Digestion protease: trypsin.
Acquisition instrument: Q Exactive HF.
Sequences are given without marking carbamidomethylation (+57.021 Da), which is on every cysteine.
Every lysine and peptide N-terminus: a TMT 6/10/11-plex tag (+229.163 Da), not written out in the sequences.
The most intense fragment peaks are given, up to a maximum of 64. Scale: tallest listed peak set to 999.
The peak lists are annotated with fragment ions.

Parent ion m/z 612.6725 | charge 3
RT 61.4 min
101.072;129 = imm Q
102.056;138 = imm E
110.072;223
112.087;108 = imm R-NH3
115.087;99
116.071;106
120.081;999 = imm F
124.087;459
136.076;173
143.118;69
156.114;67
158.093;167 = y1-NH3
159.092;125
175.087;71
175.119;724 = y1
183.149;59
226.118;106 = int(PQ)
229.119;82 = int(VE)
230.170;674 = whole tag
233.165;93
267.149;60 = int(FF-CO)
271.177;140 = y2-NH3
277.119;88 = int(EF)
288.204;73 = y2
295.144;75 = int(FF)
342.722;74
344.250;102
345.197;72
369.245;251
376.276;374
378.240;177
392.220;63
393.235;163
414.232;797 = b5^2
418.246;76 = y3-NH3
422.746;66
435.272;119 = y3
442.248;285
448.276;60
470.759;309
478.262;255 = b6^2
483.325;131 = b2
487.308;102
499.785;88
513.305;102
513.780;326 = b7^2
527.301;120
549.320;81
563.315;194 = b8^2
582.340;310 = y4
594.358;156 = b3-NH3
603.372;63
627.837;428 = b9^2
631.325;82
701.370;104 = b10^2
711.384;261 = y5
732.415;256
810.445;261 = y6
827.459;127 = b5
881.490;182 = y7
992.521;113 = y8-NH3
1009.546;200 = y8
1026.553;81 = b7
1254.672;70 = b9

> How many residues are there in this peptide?
13 residues long.

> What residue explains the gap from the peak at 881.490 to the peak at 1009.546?
The separation is 128.056, consistent with glutamine (Q) at residue mass 128.059.

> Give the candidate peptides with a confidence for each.
RPQTDQAVEFFIR
Confidence: 0.99

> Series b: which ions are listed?
b2, b5, b6, b7, b8, b9 and b10.